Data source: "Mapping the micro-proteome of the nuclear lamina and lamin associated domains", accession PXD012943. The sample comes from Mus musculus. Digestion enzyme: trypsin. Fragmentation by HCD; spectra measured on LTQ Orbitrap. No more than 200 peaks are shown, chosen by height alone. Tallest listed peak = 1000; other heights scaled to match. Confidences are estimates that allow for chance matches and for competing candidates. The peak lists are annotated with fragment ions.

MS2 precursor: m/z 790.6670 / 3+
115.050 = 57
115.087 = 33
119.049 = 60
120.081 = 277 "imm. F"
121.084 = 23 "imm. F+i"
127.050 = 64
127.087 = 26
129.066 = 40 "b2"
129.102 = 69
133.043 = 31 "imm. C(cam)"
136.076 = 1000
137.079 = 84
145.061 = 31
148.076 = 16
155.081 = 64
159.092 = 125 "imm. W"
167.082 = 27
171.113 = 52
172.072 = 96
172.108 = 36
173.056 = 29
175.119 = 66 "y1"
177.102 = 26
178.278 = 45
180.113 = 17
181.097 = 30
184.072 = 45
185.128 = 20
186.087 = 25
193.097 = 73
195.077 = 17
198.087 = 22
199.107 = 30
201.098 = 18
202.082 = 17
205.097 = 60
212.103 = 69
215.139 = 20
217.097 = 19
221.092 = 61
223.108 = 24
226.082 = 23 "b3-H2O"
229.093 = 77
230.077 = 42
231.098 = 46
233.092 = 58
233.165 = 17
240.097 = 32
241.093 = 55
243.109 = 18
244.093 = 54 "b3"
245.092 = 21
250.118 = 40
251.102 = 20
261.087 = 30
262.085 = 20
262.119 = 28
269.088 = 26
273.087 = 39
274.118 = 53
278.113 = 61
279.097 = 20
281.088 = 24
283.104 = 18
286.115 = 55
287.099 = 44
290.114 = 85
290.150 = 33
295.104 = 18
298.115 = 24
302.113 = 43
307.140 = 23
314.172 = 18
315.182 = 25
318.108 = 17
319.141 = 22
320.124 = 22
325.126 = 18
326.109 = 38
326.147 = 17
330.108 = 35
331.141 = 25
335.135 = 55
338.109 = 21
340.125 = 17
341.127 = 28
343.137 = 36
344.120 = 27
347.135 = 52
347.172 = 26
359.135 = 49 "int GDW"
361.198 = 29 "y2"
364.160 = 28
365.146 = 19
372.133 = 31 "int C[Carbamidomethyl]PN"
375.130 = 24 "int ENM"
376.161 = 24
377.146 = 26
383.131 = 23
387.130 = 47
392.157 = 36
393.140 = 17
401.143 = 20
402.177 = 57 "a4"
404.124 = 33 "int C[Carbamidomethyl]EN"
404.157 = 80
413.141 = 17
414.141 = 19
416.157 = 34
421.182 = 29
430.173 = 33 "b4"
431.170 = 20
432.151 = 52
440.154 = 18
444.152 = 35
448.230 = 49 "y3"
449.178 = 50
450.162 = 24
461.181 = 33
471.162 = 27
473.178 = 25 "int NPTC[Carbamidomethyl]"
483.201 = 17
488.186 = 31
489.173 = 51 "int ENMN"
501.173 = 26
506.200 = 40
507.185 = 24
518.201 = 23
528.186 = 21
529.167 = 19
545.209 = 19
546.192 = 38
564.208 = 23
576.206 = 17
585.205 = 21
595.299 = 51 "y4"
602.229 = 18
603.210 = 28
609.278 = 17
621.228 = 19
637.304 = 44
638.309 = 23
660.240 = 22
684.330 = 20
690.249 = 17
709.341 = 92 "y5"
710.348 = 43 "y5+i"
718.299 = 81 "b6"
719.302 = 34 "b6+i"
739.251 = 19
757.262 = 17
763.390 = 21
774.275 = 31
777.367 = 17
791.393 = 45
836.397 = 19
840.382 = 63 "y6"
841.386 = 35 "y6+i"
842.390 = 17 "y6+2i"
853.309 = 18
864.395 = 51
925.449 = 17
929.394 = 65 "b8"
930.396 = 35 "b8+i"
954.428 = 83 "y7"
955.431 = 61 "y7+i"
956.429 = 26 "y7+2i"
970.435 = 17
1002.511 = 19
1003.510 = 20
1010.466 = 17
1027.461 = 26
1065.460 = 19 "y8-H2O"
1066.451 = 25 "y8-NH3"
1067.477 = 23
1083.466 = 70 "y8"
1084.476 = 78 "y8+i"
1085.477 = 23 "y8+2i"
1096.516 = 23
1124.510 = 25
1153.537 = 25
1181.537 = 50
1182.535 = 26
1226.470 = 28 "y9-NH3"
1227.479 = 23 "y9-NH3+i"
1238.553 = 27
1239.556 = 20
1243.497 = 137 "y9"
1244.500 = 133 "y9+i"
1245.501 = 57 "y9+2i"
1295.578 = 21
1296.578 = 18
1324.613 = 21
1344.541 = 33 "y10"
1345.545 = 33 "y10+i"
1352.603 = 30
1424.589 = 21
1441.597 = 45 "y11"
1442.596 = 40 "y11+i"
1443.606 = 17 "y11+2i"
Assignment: AGDWKC[Carbamidomethyl]PNPTC[Carbamidomethyl]ENMNFSWR
Assignment confidence: high
Elemental formula: C101H144N30O31S3 | Theoretical neutral mass: 2368.9776 Da | Error: +0.7 ppm | Cleavages seen: 15 of 18 | Measured neutral mass: 2368.979 Da